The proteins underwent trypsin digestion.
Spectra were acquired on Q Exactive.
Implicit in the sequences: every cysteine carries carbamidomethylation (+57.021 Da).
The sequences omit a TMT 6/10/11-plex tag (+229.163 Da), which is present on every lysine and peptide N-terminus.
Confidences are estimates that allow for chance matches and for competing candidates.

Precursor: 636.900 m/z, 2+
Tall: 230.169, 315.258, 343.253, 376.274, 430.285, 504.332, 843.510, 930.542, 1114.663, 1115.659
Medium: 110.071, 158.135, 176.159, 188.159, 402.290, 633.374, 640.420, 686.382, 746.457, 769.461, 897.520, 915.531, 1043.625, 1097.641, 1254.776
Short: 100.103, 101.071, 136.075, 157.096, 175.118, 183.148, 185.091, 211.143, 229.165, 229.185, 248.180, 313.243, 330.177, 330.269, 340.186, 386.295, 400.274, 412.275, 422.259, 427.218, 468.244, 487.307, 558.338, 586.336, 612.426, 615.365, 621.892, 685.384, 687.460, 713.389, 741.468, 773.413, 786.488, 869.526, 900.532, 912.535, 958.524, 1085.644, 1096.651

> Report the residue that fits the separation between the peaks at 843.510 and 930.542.
Peak-to-peak difference 87.032; matches serine (S), residue mass 87.032.

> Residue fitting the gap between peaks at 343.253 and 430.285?
The residue mass of serine (S) is 87.032, which matches the gap of 87.032.

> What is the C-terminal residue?
Lysine, i.e. K.

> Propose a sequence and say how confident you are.
LSPLEQK (confidence 0.99)

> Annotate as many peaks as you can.
376.274 [y1+ +K], 504.332 [y2+ +Q], 633.374 [y3+ +E], 746.457 [y4+ +L], 843.510 [y5+ +P], 422.259 [y5++], 930.542 [y6+ +S], 343.253 [b1+ +L], 430.285 [b2+ +S], 640.420 [b4+ +PL], 769.461 [b5+ +E], 897.520 [b6+ +Q], 487.307 [y2-NH3+], 615.365 [y3-H2O+], 912.535 [y6-H2O+], 412.275 [b2-H2O+], 315.258 [a1+], 402.290 [a2+], 612.426 [a4+], 741.468 [a5+], 869.526 [a6+], 157.096 [internal SP-CO], 183.148 [internal PL-CO], 185.091 [internal SP], 211.143 [internal PL], 340.186 [internal PLE], 427.218 [internal SPLE], 468.244 [internal PLEQ], 101.071 [imm Q], 230.169 [cleaved tag]